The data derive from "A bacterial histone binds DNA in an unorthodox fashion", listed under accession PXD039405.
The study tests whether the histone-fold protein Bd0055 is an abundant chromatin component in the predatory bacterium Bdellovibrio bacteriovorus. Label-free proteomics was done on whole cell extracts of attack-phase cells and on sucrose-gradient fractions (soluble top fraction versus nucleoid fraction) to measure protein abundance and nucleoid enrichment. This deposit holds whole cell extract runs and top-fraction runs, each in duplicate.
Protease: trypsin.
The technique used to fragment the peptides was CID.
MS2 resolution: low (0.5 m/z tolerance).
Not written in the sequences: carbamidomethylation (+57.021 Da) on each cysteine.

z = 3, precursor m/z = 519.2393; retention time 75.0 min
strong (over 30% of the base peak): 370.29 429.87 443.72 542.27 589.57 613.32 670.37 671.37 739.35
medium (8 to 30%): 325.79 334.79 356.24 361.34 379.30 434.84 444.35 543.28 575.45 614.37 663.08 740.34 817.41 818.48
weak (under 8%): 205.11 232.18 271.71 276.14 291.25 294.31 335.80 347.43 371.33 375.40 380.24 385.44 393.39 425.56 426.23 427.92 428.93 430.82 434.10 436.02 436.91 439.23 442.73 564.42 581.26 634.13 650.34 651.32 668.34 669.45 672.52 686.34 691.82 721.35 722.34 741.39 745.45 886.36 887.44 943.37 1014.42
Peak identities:
y6: 670.37
y4: 542.27
b7: 739.35
b8++: 443.72
b11++: 589.57
y5: 613.32
y6 13C: 671.37
b7++: 370.29
y3: 379.30
b7-H2O++: 361.34
b7 13C: 740.34
y4 13C: 543.28
y7: 817.41
b12++: 663.08
y5 13C: 614.37
b6++: 334.79
b8-H2O++: 434.84
y7 13C: 818.48
b6-H2O++: 325.79
b8: 886.36
b6: 668.34
y3 13C: 380.24
y2: 232.18
b7-H2O: 721.35
b10: 1014.42
y4++: 271.71
b2-H2O: 276.14
b6-H2O: 650.34
b5: 581.26
b8 13C: 887.44
b9: 943.37
b2: 294.31
Candidates:
#1 RHGDDSAFGAYFGR [almost certain, 99%]
Calculated monoisotopic mass: 1554.6964 Da
Intensity explained: 80%
Source protein: Major outer membrane protein (B9G79_16175, A0A1Z3NBZ9)
Position in protein: 76-89
Measured neutral mass: 1554.696 Da
Residues whose order the peaks leave open: R1-H2, G3-D5, G13-R14